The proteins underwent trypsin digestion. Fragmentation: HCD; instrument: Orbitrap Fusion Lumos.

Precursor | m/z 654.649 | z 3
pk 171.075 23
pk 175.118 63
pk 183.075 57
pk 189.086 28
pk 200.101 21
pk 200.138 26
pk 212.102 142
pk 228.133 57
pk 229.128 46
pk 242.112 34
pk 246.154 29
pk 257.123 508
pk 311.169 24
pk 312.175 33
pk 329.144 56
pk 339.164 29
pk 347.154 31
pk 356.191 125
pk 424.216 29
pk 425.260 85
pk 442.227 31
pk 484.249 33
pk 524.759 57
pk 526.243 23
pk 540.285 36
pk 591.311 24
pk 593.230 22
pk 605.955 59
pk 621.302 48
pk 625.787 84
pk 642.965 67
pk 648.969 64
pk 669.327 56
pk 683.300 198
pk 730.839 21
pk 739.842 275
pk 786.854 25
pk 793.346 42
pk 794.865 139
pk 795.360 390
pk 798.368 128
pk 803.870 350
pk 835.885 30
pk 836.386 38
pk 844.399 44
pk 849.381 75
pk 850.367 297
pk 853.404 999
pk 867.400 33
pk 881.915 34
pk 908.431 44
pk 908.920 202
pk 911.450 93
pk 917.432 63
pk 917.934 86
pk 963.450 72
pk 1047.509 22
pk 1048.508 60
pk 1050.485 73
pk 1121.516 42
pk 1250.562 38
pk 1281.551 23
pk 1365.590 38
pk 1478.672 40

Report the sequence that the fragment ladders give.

At charge 3+, a precursor m/z of 654.649 gives a neutral mass of 1960.925 Da.

Stepping through the y ions from the C-terminus, beginning from water plus a proton (19.018):
y1 175.118: +156.100 = R
y2 312.175: +137.057 = H
y3 425.260: +113.085 = L/I
y4 540.285: +115.025 = D
y5 669.327: +129.042 = E
y6 798.368: +129.041 = E
y7 911.450: +113.082 = L/I
y8 1048.508: +137.058 = H
y10 1250.562: +202.054 = a gap consistent with D + S
y11 1365.590: +115.028 = D
y12 1478.672: +113.082 = L/I
Delta mass, final y ion to intact peptide (MH+): 483.26 = an unread stretch

b series, N-terminal end first, starting from the mass of a proton (1.007):
b2 257.123: +256.116 = possibly Q + Q
b3 356.191: +99.068 = V
b4 484.249: +128.058 = Q

Combined: <256.116>VQLD<202.054>HLEEDLHR. These steps give only the mass of each gap. Leu and Ile weigh the same, so both are written L.

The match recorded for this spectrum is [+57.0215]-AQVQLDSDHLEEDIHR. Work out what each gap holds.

[+57.0215]-AQ accounts for the 256.116 gap (calc. 256.117).
SD accounts for the 202.054 gap (calc. 202.059).
Total: 1960.924 Da calculated, 1960.925 Da from the precursor.

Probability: 0.85
Fragment matches: y1+ = 175.118 | internal QV-CO = 200.138 | internal QV = 228.133 | a2+ = 229.128 | b2+ = 257.123 | y2+ = 312.175 | b3-NH3+ = 339.164 | b3+ = 356.191 | y3+ = 425.260 | b4+ = 484.249 | y8++ = 524.759 | b9++ = 526.243 | y4+ = 540.285 | y10++ = 625.787 | p-NH3+++ = 648.969 | y5+ = 669.327 | y11++ = 683.300 | y12-H2O++ = 730.839 | y12++ = 739.842 | y13-H2O++ = 794.865 | y13-NH3++ = 795.360 | y6+ = 798.368 | y13++ = 803.870 | y14-H2O++ = 844.399 | y14++ = 853.404 | y15-H2O++ = 908.431 | y15-NH3++ = 908.920 | y7+ = 911.450 | y15++ = 917.432 | y15++ isotope = 917.934 | y8+ = 1048.508 | y10+ = 1250.562 | y11+ = 1365.590 | y12+ = 1478.672